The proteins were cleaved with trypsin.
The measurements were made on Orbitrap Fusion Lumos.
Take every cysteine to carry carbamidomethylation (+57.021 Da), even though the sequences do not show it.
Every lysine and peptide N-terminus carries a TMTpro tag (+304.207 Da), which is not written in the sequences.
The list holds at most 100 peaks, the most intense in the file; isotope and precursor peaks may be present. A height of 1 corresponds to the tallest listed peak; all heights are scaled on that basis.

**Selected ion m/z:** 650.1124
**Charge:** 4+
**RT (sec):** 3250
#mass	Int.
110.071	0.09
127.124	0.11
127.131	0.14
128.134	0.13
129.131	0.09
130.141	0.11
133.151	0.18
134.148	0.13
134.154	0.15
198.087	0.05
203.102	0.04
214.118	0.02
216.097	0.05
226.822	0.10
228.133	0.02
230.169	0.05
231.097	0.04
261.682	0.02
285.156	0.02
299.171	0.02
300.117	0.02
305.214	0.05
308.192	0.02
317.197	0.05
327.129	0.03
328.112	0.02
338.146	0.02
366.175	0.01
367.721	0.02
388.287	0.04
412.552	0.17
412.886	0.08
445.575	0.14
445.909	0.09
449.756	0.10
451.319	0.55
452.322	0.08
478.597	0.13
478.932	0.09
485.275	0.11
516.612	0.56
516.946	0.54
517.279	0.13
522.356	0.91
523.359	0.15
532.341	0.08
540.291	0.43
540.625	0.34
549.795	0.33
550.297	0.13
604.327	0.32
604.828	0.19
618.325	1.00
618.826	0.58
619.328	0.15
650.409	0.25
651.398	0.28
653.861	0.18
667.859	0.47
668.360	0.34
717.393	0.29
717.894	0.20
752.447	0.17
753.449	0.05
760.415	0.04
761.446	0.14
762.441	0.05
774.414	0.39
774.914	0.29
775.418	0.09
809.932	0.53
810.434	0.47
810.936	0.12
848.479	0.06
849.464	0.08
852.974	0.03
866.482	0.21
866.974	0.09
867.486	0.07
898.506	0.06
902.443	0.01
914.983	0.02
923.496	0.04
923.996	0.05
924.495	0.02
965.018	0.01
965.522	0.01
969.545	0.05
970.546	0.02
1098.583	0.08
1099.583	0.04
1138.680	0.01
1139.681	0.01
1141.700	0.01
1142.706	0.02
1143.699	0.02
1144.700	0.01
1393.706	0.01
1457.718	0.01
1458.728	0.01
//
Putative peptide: QVTQHAEHVVNALNTEAK
Reliability: confident
Chemical formula: C100[13C]14H187N29[15N]4O35
Mass error: -0.5 ppm
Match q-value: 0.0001
Fragment annotation:
immonium H 110.071
reporter 127.124
reporter 127.131
reporter 128.134
reporter 129.131
reporter 130.141
reporter 133.151
reporter 134.148
reporter 134.154
int NT-18 198.087
int TE-28 203.102
int VN 214.118
int NT 216.097
int LN 228.133
int TE 231.097
y(2)^2 261.682
int VNA 285.156
int NAL 299.171
whole tag 305.214
y(3)-18^2 317.197
int HAE 338.146
int EHV 366.175
y(4)-18^2 367.721
b(8)^3 412.552
b(8)^3 M+1 412.886
b(9)^3 445.575
b(9)^3 M+1 445.909
b(5)^2 449.756
y(1) 451.319
y(1) M+1 452.322
b(10)^3 478.597
b(10)^3 M+1 478.932
b(6)^2 485.275
b(11)^3 516.612
b(11)^3 M+1 516.946
y(16)^4 517.279
y(2) 522.356
y(2) M+1 523.359
b(2) 532.341
b(12)^3 540.291
b(12)^3 M+1 540.625
b(7)^2 549.795
b(7)^2 M+1 550.297
b(8)^2 618.325
b(8)^2 M+1 618.826
b(8)^2 M+2 619.328
b(9)^2 667.859
b(9)^2 M+1 668.360
b(10)^2 717.393
b(10)^2 M+1 717.894
y(4) 752.447
y(4) M+1 753.449
b(4) 761.446
b(11)^2 774.414
b(11)^2 M+1 774.914
b(11)^2 M+2 775.418
b(12)^2 809.932
b(12)^2 M+1 810.434
b(12)^2 M+2 810.936
y(5)-18 848.479
y(5)-17 849.464
y(5) 866.482
y(5) M+1 867.486
b(5) 898.506
b(14)-17^2 914.983
b(14)^2 923.496
b(14)^2 M+1 923.996
b(14)^2 M+2 924.495
b(15)-18^2 965.018
b(15)-18^2 M+1 965.522
b(6) 969.545
b(6) M+1 970.546
b(7) 1098.583
b(7) M+1 1099.583